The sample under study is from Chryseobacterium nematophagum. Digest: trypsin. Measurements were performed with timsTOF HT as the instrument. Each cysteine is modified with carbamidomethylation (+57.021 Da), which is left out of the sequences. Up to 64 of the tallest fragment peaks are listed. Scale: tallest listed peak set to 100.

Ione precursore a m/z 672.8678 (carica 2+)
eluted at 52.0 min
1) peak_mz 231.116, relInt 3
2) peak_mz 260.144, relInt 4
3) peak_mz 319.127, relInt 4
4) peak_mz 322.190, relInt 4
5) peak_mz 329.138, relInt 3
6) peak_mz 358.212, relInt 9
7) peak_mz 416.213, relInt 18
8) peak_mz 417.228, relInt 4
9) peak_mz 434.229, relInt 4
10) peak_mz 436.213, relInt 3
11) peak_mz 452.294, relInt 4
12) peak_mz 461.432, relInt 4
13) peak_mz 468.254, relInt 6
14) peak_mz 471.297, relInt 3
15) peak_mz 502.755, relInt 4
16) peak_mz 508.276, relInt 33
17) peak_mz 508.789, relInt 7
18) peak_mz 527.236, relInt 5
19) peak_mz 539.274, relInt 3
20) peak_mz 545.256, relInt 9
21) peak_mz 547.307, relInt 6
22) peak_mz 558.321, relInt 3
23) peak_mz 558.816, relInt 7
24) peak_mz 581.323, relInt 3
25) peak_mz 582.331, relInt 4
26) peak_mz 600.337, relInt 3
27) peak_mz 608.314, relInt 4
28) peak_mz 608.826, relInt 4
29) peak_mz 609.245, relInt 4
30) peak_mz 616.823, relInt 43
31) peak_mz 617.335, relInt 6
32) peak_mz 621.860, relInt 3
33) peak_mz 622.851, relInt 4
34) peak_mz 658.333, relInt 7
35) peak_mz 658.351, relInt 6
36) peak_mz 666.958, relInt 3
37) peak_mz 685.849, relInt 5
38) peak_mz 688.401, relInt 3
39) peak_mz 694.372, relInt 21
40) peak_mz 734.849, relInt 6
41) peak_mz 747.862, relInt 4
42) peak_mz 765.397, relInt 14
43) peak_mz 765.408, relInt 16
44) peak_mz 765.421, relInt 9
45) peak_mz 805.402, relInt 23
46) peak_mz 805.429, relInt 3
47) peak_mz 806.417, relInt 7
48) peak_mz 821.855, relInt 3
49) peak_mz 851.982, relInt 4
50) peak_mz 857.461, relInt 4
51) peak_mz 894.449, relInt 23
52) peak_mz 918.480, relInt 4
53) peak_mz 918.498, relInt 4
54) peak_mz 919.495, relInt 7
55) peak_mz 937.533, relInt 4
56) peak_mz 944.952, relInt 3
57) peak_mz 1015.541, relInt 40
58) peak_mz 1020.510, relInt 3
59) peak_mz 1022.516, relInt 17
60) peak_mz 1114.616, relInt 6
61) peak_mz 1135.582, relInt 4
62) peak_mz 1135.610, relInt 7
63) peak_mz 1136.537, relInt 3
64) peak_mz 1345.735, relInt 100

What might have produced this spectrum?
1. VMVPLFIEPGDK | 99%

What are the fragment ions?
y(9) (1015.541), y(9)++ (508.276), y(7) (805.402), y(4) (416.213), int PLF (358.212), y(5) (545.256), y(6) (658.333), y(10) (1114.616), y(5)-H2O (527.236), y(8) (918.498), b(2) (231.116), int PLFI (471.297), int PLFIE (600.337)

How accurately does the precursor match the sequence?
Calculated m/z: 672.8652; error: +3.8 ppm.

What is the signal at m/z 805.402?
The ion at m/z 805.402 is y(7), corresponding to the last 7 residues (FIEPGDK), charge 1+.

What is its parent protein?
Elongation factor P (efp, A0A3M7TFM6), residues 161 to 172.